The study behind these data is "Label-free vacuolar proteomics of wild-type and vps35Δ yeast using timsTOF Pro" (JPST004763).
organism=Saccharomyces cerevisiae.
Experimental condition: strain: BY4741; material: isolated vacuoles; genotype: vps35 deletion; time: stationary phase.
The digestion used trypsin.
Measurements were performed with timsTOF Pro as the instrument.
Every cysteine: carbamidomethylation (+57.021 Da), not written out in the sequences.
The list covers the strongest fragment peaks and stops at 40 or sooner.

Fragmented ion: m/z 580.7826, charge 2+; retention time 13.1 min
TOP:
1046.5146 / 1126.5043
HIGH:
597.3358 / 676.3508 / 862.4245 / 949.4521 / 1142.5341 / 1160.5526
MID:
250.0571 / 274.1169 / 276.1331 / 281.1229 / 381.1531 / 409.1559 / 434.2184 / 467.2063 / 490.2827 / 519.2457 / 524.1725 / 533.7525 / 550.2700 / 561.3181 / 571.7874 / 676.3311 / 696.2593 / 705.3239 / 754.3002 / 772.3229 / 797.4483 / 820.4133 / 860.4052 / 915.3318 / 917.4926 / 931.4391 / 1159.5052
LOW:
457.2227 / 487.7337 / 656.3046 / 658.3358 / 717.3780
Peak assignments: internal SW 274.12; b3-18 281.12; b4-18 467.21; y4 490.28; y5 561.32; precursor-18^2 571.79; y6-18 658.34; y6 676.35; b7-18 754.30; b7 772.32; y7 862.42; y8-18 931.44; y8 949.45; y9 1046.51; precursor 1160.55
Top hit: NPSWDATIEK
ID confidence: very high, 99%
Modified residues: none; Formula: C51H77N13O18; Mass error: -0.3 ppm; Matched intensity: 51%; Bond coverage: 7 of 9; Protein match: Protein transport protein DSL1 (DSL1, P53847); Order not fixed by the main ion series: I8-K10